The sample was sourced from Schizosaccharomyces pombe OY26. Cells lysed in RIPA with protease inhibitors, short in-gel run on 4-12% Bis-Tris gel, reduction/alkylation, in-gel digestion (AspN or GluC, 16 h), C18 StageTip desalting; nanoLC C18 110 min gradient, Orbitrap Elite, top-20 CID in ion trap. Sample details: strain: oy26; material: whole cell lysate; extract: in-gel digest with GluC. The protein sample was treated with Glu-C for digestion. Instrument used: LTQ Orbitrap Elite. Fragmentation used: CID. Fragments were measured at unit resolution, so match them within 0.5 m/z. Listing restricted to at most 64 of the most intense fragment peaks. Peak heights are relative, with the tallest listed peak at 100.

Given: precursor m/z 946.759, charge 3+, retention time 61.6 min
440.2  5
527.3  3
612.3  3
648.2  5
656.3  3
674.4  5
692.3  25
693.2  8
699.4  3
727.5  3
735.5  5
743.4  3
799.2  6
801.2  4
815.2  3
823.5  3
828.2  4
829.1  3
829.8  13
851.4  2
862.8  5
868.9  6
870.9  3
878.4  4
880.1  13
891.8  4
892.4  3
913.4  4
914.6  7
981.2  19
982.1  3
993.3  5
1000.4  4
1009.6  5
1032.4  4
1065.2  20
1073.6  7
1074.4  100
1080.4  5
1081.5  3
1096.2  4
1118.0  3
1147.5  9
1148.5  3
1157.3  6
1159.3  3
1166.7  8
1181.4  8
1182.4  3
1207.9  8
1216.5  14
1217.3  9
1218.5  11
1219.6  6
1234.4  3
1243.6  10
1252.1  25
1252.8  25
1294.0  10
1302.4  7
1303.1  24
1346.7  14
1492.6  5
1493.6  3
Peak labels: b21^2+ 1074.4; y7 692.3; b25^2+ 1252.1; b26^2+ 1303.1; b21-H2O^2+ 1065.2; b19^2+ 981.2; b24^2+ 1216.5; b17^2+ 880.1; b16^2+ 829.8; b12 1218.5; b26-H2O^2+ or b26-NH3^2+ 1294.0; b11 1147.5; y12 1181.4; y7 M+1 693.2; b12 M+1 1219.6; y15 1492.6; y11 1080.4; b6 648.2; b20^2+ 1009.6; y9 878.4; b9-H2O 913.4; y22^2+ 1096.2; b10 1032.4; b11 M+1 1148.5; y15 M+1 1493.6; y11 M+1 1081.5; y12 M+1 1182.4
Hits:
1. TSKTDDSPVTDAKPDVTSN(deam)GEPSTATSE, probability 98%
Mods: deamidation on N19 | Formula: C114H184N30O54 | Theoretical neutral mass: 2837.2574 Da | Explained intensity: 64% | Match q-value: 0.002 | From protein: Protein pim1 (pim1, P28745)